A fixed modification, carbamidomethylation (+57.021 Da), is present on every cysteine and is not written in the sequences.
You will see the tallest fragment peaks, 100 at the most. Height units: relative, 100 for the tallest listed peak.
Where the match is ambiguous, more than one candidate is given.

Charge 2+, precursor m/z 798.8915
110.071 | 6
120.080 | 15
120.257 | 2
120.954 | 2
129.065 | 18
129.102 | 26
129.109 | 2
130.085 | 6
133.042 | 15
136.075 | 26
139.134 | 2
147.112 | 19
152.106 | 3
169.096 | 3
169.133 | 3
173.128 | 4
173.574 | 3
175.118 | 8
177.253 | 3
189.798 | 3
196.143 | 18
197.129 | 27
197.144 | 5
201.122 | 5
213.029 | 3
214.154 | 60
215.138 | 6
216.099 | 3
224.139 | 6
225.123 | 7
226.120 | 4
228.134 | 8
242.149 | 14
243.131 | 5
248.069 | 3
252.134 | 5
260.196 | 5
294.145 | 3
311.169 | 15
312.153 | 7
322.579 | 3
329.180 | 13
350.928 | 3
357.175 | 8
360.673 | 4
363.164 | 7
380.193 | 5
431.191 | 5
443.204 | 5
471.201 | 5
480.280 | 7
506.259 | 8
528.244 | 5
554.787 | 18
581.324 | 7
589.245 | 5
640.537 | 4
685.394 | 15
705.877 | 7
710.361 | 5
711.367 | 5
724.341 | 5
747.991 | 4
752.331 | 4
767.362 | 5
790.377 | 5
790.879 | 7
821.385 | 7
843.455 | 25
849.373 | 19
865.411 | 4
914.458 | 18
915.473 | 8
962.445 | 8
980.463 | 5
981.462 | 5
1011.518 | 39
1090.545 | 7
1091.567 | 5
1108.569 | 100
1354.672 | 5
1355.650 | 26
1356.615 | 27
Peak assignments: immonium F = 120.080, y1-H2O = 129.102, y1-NH3 = 130.085, immonium C(cam) = 133.042, immonium Y = 136.075, y1 = 147.112, int(IS-CO) = 173.128, int(IS) = 201.122, a2 = 214.154, b2-H2O = 224.139, b2-NH3 = 225.123, b2 = 242.149, int(SC) = 248.069, int(PPG) = 252.134, y2 = 260.196, b3-H2O = 311.169, b3-NH3 = 312.153, b3 = 329.180, int(PGFE) = 431.191, b4-H2O = 471.201, y4 = 480.280, y9++ = 506.259, int(PPGFE) = 528.244, y10++ = 554.787, y5 = 581.324, y6 = 710.361, precursor-NH3++ = 790.377, precursor-NH3++ isotope = 790.879, y8 = 914.458, y9 = 1011.518, y10-H2O = 1090.545, y10 = 1108.569
Match: QISCPPGFETGYIK
P(correct): 99%
Mods: only the fixed ones
Matched intensity: 57%
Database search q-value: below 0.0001
Organism: Mytilus edulis
Neutral mass: 1595.768 Da
Order taken from the database: Q1-I2, G7-F8, G11-Y12

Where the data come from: Sampled organism(s): Mytilus edulis. Sample details: material: digestive gland mitochondria; extract: phosphoprotein enrichment; treatment: normoxic control. Proteolysis: trypsin. These spectra were measured on Q Exactive.